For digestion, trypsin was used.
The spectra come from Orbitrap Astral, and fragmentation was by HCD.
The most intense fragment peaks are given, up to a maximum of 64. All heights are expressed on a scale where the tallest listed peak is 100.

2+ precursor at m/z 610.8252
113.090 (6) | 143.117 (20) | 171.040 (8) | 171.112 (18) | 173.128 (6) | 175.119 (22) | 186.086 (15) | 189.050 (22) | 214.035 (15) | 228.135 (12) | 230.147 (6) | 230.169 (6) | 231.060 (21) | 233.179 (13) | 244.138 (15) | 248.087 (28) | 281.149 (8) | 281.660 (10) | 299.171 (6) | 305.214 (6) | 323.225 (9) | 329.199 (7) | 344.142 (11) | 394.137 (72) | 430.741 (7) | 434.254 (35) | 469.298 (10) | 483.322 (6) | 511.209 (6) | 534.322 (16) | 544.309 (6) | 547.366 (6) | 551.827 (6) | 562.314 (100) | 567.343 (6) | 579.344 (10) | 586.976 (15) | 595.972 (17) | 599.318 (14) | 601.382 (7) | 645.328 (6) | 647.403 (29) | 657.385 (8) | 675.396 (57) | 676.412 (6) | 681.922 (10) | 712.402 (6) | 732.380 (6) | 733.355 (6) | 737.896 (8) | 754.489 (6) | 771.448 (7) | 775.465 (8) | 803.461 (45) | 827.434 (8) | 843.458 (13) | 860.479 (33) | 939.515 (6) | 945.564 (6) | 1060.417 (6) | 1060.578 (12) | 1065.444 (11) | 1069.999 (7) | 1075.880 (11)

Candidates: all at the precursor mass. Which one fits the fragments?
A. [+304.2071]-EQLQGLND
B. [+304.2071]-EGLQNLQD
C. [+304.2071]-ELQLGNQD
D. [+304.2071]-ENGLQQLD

A
Matched b and y ions by option: 6 for A, 1 for B, 2 for C and 1 for D.

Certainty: 0.99
Fragment annotation:
248.087,y2 +ND
434.254,b1 +[+304.2071]-E
562.314,b2 +Q
675.396,b3 +L
803.461,b4 +Q
860.479,b5 +G
231.060,y2-NH3
344.142,y3-NH3
544.309,b2-H2O
657.385,b3-H2O
843.458,b5-NH3
534.322,a2
647.403,a3
775.465,a4
143.117,GL-CO internal
171.112,GL internal
186.086,QG internal
228.135,LN internal
299.171,LQG internal
305.214,whole tag